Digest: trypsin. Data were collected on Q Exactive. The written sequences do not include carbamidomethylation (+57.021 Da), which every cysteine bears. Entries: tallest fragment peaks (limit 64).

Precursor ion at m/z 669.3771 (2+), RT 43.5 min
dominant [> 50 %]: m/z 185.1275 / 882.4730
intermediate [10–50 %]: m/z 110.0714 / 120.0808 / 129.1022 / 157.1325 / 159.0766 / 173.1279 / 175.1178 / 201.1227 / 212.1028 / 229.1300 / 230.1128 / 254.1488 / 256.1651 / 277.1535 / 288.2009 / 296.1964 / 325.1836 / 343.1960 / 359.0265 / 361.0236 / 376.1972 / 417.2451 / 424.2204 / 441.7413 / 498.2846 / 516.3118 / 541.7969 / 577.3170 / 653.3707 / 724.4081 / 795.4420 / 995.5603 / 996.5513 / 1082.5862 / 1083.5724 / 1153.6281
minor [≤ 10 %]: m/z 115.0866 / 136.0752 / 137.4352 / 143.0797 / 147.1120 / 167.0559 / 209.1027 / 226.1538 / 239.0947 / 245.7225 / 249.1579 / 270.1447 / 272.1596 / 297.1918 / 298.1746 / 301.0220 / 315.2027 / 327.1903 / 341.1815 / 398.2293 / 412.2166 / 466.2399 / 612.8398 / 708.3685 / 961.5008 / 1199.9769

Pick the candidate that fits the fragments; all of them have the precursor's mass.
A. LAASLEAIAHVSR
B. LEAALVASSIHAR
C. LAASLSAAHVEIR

C. Matched b and y fragment ions: 13 for A, 3 for B and 20 for C.

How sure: very high
Interpreted peaks: 110.0714 [H immonium], 115.0866 [int AA-CO], 143.0797 [int AA], 157.1325 [a2], 159.0766 [int AS], 173.1279 [int SL-CO], 175.1178 [y1], 185.1275 [b2], 201.1227 [int SL], 209.1027 [int AH], 212.1028 [int AAS-H2O], 230.1128 [int AAS], 254.1488 [int ASL-H2O], 256.1651 [b3], 272.1596 [int ASL], 288.2009 [y2], 315.2027 [a4], 325.1836 [b4-H2O], 343.1960 [b4], 398.2293 [y7++], 417.2451 [y3], 441.7413 [y8++], 498.2846 [y9++], 516.3118 [y4], 541.7969 [y10++], 577.3170 [y11++], 612.8398 [y12++], 653.3707 [y5], 724.4081 [y6], 795.4420 [y7], 882.4730 [y8], 995.5603 [y9], 1082.5862 [y10], 1153.6281 [y11]